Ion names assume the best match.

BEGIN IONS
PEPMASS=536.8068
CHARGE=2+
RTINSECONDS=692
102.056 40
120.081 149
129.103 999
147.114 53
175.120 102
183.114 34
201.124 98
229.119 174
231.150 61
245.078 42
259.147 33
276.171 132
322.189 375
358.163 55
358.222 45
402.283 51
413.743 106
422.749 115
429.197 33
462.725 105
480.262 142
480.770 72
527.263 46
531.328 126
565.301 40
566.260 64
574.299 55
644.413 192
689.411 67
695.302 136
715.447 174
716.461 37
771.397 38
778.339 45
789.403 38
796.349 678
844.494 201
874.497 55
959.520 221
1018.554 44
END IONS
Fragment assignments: {"y1 +R": 175.12, "y3 +KV": 402.28, "y4 +E": 531.33, "y5 +L": 644.41, "y6 +A": 715.45, "y6++": 358.22, "y7 +E": 844.49, "y7++": 422.75, "y8 +D": 959.52, "y8++": 480.26, "b2 +LD": 229.12, "b3 +E": 358.16, "b4 +A": 429.20, "y7-H2O++": 413.74, "a2": 201.12, "Imm-E": 102.06}
Best hit: LDEALEKVR (confidence 99%)
Modified residues: none; Molecular formula: C46H81N13O16; Mass error: +6.2 ppm; Matched intensity: 36%; Backbone bonds with an ion: 7 of 8; Protein's organism: Acididesulfobacillus acetoxydans; Order taken from the database: K7-V8

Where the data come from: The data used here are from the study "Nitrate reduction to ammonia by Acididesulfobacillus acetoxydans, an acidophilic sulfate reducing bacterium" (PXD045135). Material from Acididesulfobacillus acetoxydans was analysed. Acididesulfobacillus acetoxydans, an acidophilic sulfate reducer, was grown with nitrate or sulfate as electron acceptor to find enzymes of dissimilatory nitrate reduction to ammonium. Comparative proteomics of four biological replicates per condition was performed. The sample: strain: DSM 29876; material: cells; medium: anoxic basal medium with glycerol and yeast extract; time: mid-exponential phase; treatment: sulfate as electron acceptor (20 mM sulfate). The digest was prepared with trypsin. Note that the data were acquired on Orbitrap Exploris 480 with HCD fragmentation.